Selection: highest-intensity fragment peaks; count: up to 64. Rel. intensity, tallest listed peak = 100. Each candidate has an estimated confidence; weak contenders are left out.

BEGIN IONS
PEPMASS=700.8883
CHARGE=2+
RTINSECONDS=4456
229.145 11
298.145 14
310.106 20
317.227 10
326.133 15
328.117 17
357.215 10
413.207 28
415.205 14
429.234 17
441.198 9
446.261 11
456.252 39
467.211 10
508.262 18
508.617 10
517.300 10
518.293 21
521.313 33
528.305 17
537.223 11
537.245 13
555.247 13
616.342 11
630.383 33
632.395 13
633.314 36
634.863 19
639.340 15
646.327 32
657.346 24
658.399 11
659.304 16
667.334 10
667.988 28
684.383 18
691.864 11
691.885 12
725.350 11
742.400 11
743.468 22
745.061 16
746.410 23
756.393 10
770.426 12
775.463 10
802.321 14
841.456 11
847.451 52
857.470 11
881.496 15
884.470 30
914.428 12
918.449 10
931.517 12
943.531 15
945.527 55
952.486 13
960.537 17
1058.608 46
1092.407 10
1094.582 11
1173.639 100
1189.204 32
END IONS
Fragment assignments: 446.26 = y4, 517.30 = y5 +A, 630.38 = y6 +I, 743.47 = y7 +I, 945.53 = y9 +DS, 1058.61 = y10 +L, 1173.64 = y11 +D, 456.25 = b4, 884.47 = b8, 429.23 = y4-17, 634.86 = y12-18^2, 326.13 = b3-17, 691.89 = p-18^2, 357.22 = internal EVK
What it could be: {"NLDLDSIIAEVKA": "99%"}
PTMs: none | Formula: C61H105N15O22 | Monoisotopic mass: 1399.7559 Da | Bonds covered: 7 of 12 | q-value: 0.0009 | Cleavage: one end was not made by the enzyme

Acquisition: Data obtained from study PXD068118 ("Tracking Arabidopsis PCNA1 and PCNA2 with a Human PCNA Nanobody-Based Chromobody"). The sample was obtained from Arabidopsis thaliana. Experimental condition: material: flower buds; genotype: pPCNA1-PCNA1-TagRFP expressing; treatment: pull-down with RFP-Trap; extract: formaldehyde cross-linked RFP-Trap immunoprecipitate. The digest was prepared with trypsin. Instrument: timsTOF Pro 2.